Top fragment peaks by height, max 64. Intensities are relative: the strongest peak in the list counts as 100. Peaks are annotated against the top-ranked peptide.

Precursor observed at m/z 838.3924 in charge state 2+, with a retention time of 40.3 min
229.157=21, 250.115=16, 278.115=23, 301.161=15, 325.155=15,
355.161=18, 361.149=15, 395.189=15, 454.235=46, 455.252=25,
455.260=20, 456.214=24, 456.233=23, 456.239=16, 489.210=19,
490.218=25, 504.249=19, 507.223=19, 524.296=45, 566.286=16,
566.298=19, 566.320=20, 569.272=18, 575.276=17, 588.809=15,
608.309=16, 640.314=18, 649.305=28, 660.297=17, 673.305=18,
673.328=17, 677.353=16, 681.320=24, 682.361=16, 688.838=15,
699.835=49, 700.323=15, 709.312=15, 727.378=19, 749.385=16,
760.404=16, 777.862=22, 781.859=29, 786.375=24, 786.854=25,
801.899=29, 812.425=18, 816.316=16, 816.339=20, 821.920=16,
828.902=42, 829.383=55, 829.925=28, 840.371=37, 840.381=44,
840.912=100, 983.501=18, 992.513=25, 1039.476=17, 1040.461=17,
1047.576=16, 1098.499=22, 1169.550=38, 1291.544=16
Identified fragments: y4 (454.235); y9 (983.501); y10 +D (1098.499); y11 +A (1169.550); y12^2 +Q (649.305); y13^2 +T (699.835); b2 +NY (278.115); b4 +TQ (507.223); y12-18^2 (640.314); b3-18 (361.149); b4-18 (489.210); b12-18 (1291.544); a2 (250.115); p-18^2 (829.383)
First choice: NYTQADGDMLISGYK 90%
Modifications: none | Elemental formula: C72H110N18O26S | Precursor error: +8.5 ppm | Intensity explained: 25%

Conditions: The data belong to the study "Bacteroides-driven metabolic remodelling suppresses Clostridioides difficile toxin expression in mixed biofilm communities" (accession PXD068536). The sample under study is from Phocaeicola dorei CL02T00C15. The sample: strain: CL02T00C15; medium: SAB+ broth. Enzyme used for proteolysis: trypsin. The mass spectrometer was timsTOF Pro.